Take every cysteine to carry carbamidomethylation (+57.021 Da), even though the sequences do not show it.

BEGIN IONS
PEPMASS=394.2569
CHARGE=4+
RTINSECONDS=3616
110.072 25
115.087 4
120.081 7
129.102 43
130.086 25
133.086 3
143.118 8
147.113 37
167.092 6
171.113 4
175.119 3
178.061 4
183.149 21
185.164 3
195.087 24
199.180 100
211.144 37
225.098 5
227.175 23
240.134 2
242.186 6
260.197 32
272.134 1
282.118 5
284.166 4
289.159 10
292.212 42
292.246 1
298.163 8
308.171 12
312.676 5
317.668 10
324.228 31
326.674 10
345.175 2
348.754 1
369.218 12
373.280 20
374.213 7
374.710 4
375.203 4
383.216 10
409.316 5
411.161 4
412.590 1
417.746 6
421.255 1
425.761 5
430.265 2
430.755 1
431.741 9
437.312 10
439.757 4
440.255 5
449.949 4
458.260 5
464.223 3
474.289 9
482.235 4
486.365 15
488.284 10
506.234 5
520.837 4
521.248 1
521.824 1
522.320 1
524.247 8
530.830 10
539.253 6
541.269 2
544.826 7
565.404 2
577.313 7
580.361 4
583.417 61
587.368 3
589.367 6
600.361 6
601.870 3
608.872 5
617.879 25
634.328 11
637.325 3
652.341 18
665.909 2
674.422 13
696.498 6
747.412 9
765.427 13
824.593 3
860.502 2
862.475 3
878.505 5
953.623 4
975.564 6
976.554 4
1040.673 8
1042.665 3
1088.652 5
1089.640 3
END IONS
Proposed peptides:
* LLLGHSEKLPLILK	99%
Mods: none; Theoretical neutral mass: 1572.9967 Da; Precursor error: +1.1 ppm; Cleavages seen: 11 of 13; Source protein: Hydrocephalus-inducing protein homolog (HYDIN, Q4G0P3); Position in protein: 3498-3511; Organism: Homo sapiens; Neutral mass: 1572.998 Da; Order not shown by the fragments: S6-E7
Assignments: 110.07 -> Imm-H; 129.10 -> y1-H2O; 130.09 -> y1-NH3; 143.12 -> int. LG-CO; 147.11 -> y1; 167.09 -> int. GH-CO; 171.11 -> int. LG; 183.15 -> int. LP-CO; 195.09 -> int. GH; 199.18 -> a2; 211.14 -> int. LP; 225.10 -> int. HS; 227.18 -> b2; 242.19 -> y2-H2O; 260.20 -> y2; 282.12 -> int. GHS; 292.21 -> y5^2+; 308.17 -> int. LGH; 324.23 -> int. LPL; 345.18 -> int. SEK; 348.75 -> y6^2+; 373.28 -> y3; 411.16 -> int. GHSE; 421.26 -> int. LLGH; 430.76 -> b8-H2O^2+; 437.31 -> int. LPLI; 439.76 -> b8^2+; 449.95 -> y12^3+; 458.26 -> int. SEKL; 482.24 -> int. HSEK; 486.37 -> y4; 520.84 -> y9^2+; 544.83 -> b10^2+; 580.36 -> y10-H2O^2+; 583.42 -> y5; 589.37 -> y10^2+; 608.87 -> y11-H2O^2+; 617.88 -> y11^2+; 665.91 -> y12-NH3^2+; 674.42 -> y12^2+; 696.50 -> y6; 824.59 -> y7; 860.50 -> b8-H2O; 878.51 -> b8; 1040.67 -> y9; 1088.65 -> b10

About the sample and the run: The sample under study is from Homo sapiens. Recorded for this sample: material: ejaculated spermatozoa. Proteolysis: trypsin. Fragmentation was carried out by HCD.